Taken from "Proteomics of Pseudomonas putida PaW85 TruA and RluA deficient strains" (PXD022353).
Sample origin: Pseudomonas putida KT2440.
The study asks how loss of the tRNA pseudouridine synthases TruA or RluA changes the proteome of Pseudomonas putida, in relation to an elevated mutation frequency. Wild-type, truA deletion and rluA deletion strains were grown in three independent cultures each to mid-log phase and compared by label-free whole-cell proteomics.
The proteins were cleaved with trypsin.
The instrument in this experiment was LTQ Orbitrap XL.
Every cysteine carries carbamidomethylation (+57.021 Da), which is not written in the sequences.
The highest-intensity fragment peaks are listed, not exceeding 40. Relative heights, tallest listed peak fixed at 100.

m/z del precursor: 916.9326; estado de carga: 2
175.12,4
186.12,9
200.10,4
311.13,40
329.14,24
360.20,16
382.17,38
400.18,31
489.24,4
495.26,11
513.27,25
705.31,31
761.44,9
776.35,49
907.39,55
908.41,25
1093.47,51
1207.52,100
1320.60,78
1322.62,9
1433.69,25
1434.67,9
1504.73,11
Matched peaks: 175.12 y1; 360.20 y3; 489.24 y4; 705.31 y6; 776.35 y7; 907.39 y8; 1093.47 y9; 1207.52 y10; 1320.60 y11; 1433.69 y12; 1504.73 y13; 329.14 b3; 400.18 b4; 513.27 b5; 311.13 b3-H2O; 382.17 b4-H2O; 495.26 b5-H2O; 908.41 precursor-NH3++; 200.10 int. AQ
Interpretation: EAQALLNWMASEEGQR
Estimated probability: 99%
PTMs: none
Chemical formula: C77H121N23O27S
Theoretical neutral mass: 1831.8523 Da
Precursor error: -0.9 ppm
Intensity explained: 95%
Bond coverage: 11 of 15
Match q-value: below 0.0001
Source protein: Iron ABC transporter, periplasmic iron-binding protein (PP_4881, Q88DE5)
Residues: 269-284
Species: Pseudomonas putida
Neutral mass: 1831.851 Da